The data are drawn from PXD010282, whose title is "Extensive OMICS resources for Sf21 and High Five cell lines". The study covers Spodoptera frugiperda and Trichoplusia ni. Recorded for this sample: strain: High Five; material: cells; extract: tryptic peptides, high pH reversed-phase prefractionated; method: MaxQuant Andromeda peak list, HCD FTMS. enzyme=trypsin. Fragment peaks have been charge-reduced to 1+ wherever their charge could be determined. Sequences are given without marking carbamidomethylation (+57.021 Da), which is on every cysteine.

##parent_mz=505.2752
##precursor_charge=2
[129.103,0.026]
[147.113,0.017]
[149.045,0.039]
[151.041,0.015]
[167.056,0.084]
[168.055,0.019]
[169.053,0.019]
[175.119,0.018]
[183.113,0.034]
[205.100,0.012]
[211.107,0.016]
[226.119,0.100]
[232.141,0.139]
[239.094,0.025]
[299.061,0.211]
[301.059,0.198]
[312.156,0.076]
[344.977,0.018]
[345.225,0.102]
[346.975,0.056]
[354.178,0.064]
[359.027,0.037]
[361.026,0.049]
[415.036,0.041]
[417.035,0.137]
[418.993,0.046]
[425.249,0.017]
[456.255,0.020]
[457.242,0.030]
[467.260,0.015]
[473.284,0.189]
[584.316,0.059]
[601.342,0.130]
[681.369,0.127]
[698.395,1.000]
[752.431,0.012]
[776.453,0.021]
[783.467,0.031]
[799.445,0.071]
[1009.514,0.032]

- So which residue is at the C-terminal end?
  Arginine (R)

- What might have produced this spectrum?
  [Gln->pyro-Glu]-QVTPQQIGR
Confidence: near certain, 99%

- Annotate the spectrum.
  - y6, 698.395
- y4, 473.284
- y2, 232.141
- y5, 601.342
- y6-17, 681.369
- y3, 345.225
- int. PQ, 226.119
- b3, 312.156
- y7, 799.445
- int. PQQ, 354.178
- y5-17, 584.316
- a2, 183.113
- y4-17, 456.255
- y1, 175.119
- b2, 211.107
- int. PQQI, 467.260

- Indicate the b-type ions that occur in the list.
  b2 and b3.

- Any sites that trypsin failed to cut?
  Zero missed sites.

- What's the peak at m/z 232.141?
  m/z 232.141 is identified as y2, representing the last 2 residues (GR), charge 1+.